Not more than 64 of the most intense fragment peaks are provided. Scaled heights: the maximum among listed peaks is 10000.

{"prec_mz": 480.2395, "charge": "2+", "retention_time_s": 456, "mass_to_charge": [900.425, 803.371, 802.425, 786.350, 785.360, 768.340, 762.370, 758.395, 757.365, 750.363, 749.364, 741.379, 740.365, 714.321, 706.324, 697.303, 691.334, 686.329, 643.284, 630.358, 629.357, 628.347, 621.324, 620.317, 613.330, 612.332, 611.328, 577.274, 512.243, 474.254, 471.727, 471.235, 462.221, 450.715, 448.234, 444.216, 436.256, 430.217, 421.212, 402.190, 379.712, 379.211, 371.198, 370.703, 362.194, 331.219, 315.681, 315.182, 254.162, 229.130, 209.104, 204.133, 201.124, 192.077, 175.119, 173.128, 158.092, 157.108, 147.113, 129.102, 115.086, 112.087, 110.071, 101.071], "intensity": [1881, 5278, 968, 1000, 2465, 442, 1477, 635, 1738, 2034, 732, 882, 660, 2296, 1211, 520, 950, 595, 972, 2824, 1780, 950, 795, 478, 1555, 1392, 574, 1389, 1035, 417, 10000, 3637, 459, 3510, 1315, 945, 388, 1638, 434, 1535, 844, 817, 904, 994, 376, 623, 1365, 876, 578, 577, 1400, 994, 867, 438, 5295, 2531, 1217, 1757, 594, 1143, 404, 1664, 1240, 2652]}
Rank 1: RPEEMAAR (confidence 99%)
Bond coverage: 7 of 7
Protein's organism: Akkermansia muciniphila
Measured neutral mass: 958.464 Da
Stretches of unproven order: none
Peak annotations: Imm-R-NH3 = 112.087 | y1-H2O+ = 157.108 | y1-NH3+ = 158.092 | y1+ = 175.119 | y2-NH3+ = 229.130 | b2+ = 254.162 | y7++ = 402.190 | y4+ = 448.234 | precursor-H2O++ = 471.235 | precursor-NH3++ = 471.727 | b4+ = 512.243 | y5+ = 577.274 | b5+ = 643.284 | a6+ = 686.329 | b6-NH3+ = 697.303 | y6+ = 706.324 | b6+ = 714.321 | a7+ = 757.365 | b7-NH3+ = 768.340 | b7+ = 785.360 | y7-NH3+ = 786.350 | y7+ = 803.371

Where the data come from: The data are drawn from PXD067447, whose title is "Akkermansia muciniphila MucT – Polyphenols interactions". Sample source (organism): Akkermansia muciniphila ATCC BAA-835. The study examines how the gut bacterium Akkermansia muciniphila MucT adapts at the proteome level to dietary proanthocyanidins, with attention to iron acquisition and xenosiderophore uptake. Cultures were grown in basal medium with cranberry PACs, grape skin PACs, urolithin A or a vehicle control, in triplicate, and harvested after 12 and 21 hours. Experimental condition: strain: MucT (ATCC BAA-835); material: cells; medium: basal medium; treatment: vehicle control; time: 21 h. Proteins were proteolysed with trypsin. These are HCD spectra acquired on Orbitrap Exploris 480.